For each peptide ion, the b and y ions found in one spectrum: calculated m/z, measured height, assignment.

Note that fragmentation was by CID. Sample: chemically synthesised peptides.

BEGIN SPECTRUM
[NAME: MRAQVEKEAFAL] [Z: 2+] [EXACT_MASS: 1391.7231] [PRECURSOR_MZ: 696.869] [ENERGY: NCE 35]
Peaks
203.1390 [2] [y2]
288.1489 [10] [b2]
350.2074 [4] [y3]
359.1860 [3] [b3]
404.2160 [2] [y7²⁺]
421.2445 [2] [y4]
422.2289 [7] [b7²⁺]
486.7502 [14] [b8²⁺]
487.2446 [50] [b4]
517.7795 [3] [y9²⁺]
522.2687 [36] [b9²⁺]
550.2871 [5] [y5]
553.2980 [2] [y10²⁺]
586.3130 [78] [b5]
595.8030 [44] [b10²⁺]
631.3215 [47] [b11²⁺]
678.3821 [48] [y6]
715.3556 [100] [b6]
807.4247 [7] [y7]
843.4506 [41] [b7]
906.4931 [5] [y8]
972.4931 [32] [b8]
1034.5516 [1] [y9]
1043.5303 [37] [b9]
1105.5887 [5] [y10]
1190.5986 [7] [b10]
END SPECTRUM

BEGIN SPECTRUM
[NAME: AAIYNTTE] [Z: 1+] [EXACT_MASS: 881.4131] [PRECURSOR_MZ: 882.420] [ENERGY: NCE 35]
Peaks
249.1081 [1] [y2]
256.1656 [1] [b3]
350.1558 [6] [y3]
419.2289 [11] [b4]
464.1987 [38] [y4]
533.2719 [45] [b5]
627.2620 [89] [y5]
634.3195 [100] [b6]
735.3672 [80] [b7]
740.3461 [42] [y6]
811.3832 [4] [y7]
END SPECTRUM

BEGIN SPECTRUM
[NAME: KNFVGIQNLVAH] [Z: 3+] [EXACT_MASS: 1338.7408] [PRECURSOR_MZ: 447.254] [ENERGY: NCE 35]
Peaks
156.0768 [13] [y1]
220.1368 [1] [y4²⁺]
227.1139 [15] [y2]
243.1452 [3] [b2]
245.1446 [1] [b4²⁺]
273.6554 [2] [b5²⁺]
277.1583 [11] [y5²⁺]
326.1823 [69] [y3]
330.1974 [27] [b6²⁺]
341.1876 [41] [y6²⁺]
390.2136 [6] [b3]
394.2267 [58] [b7²⁺]
397.7296 [17] [y7²⁺]
426.2403 [36] [y8²⁺]
439.2664 [14] [y4]
451.2481 [2] [b8²⁺]
475.7745 [6] [y9²⁺]
489.2820 [19] [b4]
507.7902 [100] [b9²⁺]
546.3035 [52] [b5]
549.3087 [8] [y10²⁺]
553.3093 [81] [y5]
557.3244 [13] [b10²⁺]
592.8430 [7] [b11²⁺]
606.3302 [3] [y11²⁺]
659.3875 [42] [b6]
681.3679 [20] [y6]
787.4461 [7] [b7]
901.4890 [2] [b8]
END SPECTRUM

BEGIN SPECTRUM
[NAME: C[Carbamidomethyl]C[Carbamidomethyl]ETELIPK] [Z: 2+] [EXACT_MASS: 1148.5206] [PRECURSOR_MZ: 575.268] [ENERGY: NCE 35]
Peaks
244.1656 [100] [y2]
300.1918 [1] [y5²⁺]
321.0686 [14] [b2]
350.7156 [2] [y6²⁺]
357.2496 [23] [y3]
415.2369 [2] [y7²⁺]
450.1112 [16] [b3]
470.3337 [24] [y4]
495.2522 [7] [y8²⁺]
551.1589 [9] [b4]
599.3763 [10] [y5]
680.2014 [7] [b5]
700.4240 [28] [y6]
793.2855 [31] [b6]
829.4666 [47] [y7]
906.3696 [74] [b7]
989.4972 [4] [y8]
1003.4223 [7] [b8]
END SPECTRUM

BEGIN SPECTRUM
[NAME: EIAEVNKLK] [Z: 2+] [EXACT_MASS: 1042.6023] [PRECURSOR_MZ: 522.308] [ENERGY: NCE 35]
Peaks
243.1339 [18] [b2]
401.2451 [55] [y7²⁺]
457.7871 [36] [y8²⁺]
502.3347 [36] [y4]
601.4032 [45] [y5]
730.4457 [36] [y6]
801.4828 [100] [y7]
897.5040 [27] [b8]
END SPECTRUM

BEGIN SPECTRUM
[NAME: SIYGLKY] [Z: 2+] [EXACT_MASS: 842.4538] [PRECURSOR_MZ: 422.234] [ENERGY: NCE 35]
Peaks
182.0812 [10] [y1]
201.1234 [29] [b2]
310.1761 [4] [y2]
322.1761 [8] [y5²⁺]
331.6972 [16] [b6²⁺]
364.1867 [7] [b3]
480.2816 [12] [y4]
534.2922 [7] [b5]
643.3450 [100] [y5]
662.3872 [11] [b6]
END SPECTRUM

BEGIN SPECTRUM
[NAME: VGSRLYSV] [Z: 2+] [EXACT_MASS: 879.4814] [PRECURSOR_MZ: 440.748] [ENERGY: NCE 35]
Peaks
157.0972 [6] [b2]
205.1183 [56] [y2]
244.1292 [1] [b3]
338.6925 [3] [b6²⁺]
368.1816 [49] [y3]
382.2085 [22] [b7²⁺]
391.2138 [6] [y7²⁺]
400.2303 [9] [b4]
481.2657 [2] [y4]
513.3143 [21] [b5]
637.3668 [2] [y5]
676.3777 [100] [b6]
724.3988 [22] [y6]
763.4097 [52] [b7]
781.4203 [31] [y7]
END SPECTRUM

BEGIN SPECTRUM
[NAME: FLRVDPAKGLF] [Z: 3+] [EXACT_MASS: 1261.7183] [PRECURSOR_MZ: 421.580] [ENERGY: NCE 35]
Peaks
166.0863 [11] [y1]
261.1598 [9] [b2]
316.1818 [74] [b5²⁺]
316.6920 [100] [y6²⁺]
364.7081 [4] [b6²⁺]
374.2054 [3] [y7²⁺]
400.2267 [7] [b7²⁺]
464.2867 [12] [y4]
492.7849 [3] [b9²⁺]
501.7902 [39] [y9²⁺]
516.3293 [4] [b4]
535.3239 [18] [y5]
549.3269 [27] [b10²⁺]
558.3322 [22] [y10²⁺]
631.3562 [28] [b5]
632.3766 [65] [y6]
799.4461 [2] [b7]
END SPECTRUM

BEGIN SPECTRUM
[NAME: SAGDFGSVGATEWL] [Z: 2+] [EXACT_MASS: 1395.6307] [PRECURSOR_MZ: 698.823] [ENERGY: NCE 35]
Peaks
318.1812 [34] [y2]
331.1248 [9] [b4]
447.2238 [11] [y3]
478.1932 [11] [b5]
535.2147 [17] [b6]
548.2715 [100] [y4]
619.3086 [26] [y5]
622.2467 [23] [b7]
676.3301 [100] [y6]
721.3151 [63] [b8]
775.3985 [20] [y7]
778.3366 [9] [b9]
849.3737 [54] [b10]
862.4305 [11] [y8]
919.4520 [20] [y9]
950.4214 [26] [b11]
1066.5204 [20] [y10]
1079.4640 [86] [b12]
1265.5433 [17] [b13]
END SPECTRUM

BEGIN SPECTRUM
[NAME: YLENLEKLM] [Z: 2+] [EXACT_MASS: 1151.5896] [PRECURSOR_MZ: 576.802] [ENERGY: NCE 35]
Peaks
263.1424 [30] [y2]
277.1547 [37] [b2]
374.2071 [5] [y6²⁺]
391.2374 [41] [y3]
406.1973 [24] [b3]
438.7284 [5] [y7²⁺]
445.7346 [13] [b7²⁺]
495.2704 [8] [y8²⁺]
502.2766 [62] [b8²⁺]
520.2402 [75] [b4]
633.3243 [44] [b5]
747.4069 [48] [y6]
762.3668 [49] [b6]
876.4495 [100] [y7]
890.4618 [58] [b7]
989.5336 [5] [y8]
1003.5459 [87] [b8]
END SPECTRUM